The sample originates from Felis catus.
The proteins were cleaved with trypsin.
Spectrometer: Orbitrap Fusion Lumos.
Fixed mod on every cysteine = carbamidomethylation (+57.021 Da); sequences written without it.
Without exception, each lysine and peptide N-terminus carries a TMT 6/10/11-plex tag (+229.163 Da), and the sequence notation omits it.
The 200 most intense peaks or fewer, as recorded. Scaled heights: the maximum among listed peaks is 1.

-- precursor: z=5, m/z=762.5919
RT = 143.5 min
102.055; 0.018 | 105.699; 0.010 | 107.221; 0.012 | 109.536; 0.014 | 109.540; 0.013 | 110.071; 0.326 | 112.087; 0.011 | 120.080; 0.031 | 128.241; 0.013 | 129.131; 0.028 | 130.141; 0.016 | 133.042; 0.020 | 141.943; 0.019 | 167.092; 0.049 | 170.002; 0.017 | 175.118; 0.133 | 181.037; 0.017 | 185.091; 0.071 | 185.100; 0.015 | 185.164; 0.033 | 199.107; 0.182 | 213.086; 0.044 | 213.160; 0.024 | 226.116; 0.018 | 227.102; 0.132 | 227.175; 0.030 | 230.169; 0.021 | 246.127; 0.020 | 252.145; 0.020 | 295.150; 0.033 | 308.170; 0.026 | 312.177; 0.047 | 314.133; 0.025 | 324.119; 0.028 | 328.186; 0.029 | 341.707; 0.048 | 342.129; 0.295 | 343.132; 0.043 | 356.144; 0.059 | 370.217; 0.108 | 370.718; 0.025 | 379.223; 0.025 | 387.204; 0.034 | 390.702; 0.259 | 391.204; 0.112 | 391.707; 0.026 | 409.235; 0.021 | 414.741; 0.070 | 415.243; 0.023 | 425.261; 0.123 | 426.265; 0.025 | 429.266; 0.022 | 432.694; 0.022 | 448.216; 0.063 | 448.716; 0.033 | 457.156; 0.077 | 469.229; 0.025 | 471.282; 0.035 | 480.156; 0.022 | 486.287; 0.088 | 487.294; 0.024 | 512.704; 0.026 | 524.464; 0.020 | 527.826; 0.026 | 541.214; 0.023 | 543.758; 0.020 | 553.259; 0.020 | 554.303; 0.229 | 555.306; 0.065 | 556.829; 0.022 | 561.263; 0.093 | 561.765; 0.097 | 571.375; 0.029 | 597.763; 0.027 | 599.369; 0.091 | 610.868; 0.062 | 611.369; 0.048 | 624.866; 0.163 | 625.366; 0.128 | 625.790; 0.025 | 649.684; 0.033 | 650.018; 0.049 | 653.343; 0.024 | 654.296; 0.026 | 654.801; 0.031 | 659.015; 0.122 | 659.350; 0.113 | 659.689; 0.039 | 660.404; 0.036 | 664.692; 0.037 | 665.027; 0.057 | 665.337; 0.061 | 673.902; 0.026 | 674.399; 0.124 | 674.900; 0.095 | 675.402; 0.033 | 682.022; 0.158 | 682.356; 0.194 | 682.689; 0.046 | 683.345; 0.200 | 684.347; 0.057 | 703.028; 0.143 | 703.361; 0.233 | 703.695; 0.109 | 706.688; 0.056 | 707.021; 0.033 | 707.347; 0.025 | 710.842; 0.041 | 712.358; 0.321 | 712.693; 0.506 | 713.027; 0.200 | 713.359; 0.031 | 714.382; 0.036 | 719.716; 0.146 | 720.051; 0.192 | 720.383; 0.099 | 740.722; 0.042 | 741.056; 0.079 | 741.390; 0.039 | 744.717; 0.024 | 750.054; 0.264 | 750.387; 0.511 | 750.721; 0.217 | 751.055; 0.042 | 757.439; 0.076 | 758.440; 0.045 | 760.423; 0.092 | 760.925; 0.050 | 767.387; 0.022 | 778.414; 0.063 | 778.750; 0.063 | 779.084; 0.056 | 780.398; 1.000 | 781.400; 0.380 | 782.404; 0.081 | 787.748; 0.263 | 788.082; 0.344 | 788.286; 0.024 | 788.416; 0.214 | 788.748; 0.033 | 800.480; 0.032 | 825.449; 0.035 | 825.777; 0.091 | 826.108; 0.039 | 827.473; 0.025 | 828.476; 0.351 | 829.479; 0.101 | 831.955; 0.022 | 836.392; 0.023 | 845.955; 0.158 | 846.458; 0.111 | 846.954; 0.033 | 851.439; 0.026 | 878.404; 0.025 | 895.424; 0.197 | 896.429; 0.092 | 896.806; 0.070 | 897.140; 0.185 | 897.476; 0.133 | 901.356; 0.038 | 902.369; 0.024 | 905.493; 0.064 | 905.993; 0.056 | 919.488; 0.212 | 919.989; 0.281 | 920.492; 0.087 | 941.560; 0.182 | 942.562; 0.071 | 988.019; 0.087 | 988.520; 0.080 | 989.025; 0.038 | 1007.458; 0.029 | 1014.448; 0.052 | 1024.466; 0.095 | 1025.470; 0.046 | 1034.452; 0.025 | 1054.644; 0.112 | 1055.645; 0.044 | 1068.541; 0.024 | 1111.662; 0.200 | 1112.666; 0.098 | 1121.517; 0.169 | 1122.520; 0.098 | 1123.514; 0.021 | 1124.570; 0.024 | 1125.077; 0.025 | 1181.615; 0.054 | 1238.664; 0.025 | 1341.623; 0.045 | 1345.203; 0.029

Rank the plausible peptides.
AQGLTGAILGHVGDGNFHCLLLVDPEDPEELHR
Chance of being right: 99%

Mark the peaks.
102.055 (imm(E)), 110.071 (imm(H)), 112.087 (imm(R-17)), 120.080 (imm(F)), 129.131 (reporter ion), 130.141 (reporter ion), 133.042 (imm(C(cam))), 175.118 (y1), 185.091 (internal-DP-28), 185.164 (internal-LV-28), 199.107 (internal-PE-28), 213.086 (internal-DP), 213.160 (internal-LV), 227.102 (internal-PE), 227.175 (internal-IL), 230.169 (intact tag), 295.150 (y2-17), 308.170 (internal-LGH), 312.177 (y2), 324.119 (internal-DPE-18), 328.186 (internal-LVD), 342.129 (internal-DPE), 343.132 (internal-DPE 13C), 356.144 (internal-PEE), 387.204 (internal-CLL), 390.702 (y6^2), 391.204 (y6^2 13C), 391.707 (y6^2 13C2), 425.261 (y3), 426.265 (y3 13C), 429.266 (b2), 448.216 (y7^2), 448.716 (y7^2 13C), 457.156 (internal-DPED), 469.229 (internal-PEEL), 486.287 (b3), 487.294 (b3 13C), 554.303 (y4), 555.306 (y4 13C), 561.263 (y9^2), 561.765 (y9^2 13C), 571.375 (a4), 599.369 (b4), 624.866 (b11^2), 625.366 (b11^2 13C), 659.015 (b18^3), 659.350 (b18^3 13C), 659.689 (b18^3 13C2), 665.337 (y5-18), 674.399 (b12^2), 674.900 (b12^2 13C), 675.402 (b12^2 13C2), 683.345 (y5), 684.347 (y5 13C), 712.358 (b19^3), 712.693 (b19^3 13C), 713.027 (b19^3 13C2), 713.359 (b19^3 13C3), 750.054 (b20^3), 750.387 (b20^3 13C), 750.721 (b20^3 13C2), 751.055 (b20^3 13C3), 757.439 (b6), 758.440 (b6 13C), 760.423 (b14^2), 760.925 (b14^2 13C), 780.398 (y6), 781.400 (y6 13C), 782.404 (y6 13C2), 787.748 (b21^3), 788.082 (b21^3 13C), 788.416 (b21^3 13C2), 788.748 (b21^3 13C3), 800.480 (a7), 825.449 (b22^3), 825.777 (b22^3 13C), 826.108 (b22^3 13C2), 828.476 (b7), 829.479 (b7 13C), 845.955 (b16^2), 846.458 (b16^2 13C), 846.954 (b16^2 13C2), 878.404 (y7-17), 895.424 (y7), 896.429 (y7 13C), 896.806 (b24^3), 897.140 (b24^3 13C), 897.476 (b24^3 13C2), 919.488 (b17^2), 919.989 (b17^2 13C), 920.492 (b17^2 13C2), 941.560 (b8), 942.562 (b8 13C), 988.019 (b18^2), 988.520 (b18^2 13C), 989.025 (b18^2 13C2), 1024.466 (y8), 1025.470 (y8 13C), 1054.644 (b9), 1055.645 (b9 13C), 1111.662 (b10), 1112.666 (b10 13C), 1121.517 (y9), 1122.520 (y9 13C), 1123.514 (y9 13C2), 1124.570 (b20^2), 1125.077 (b20^2 13C)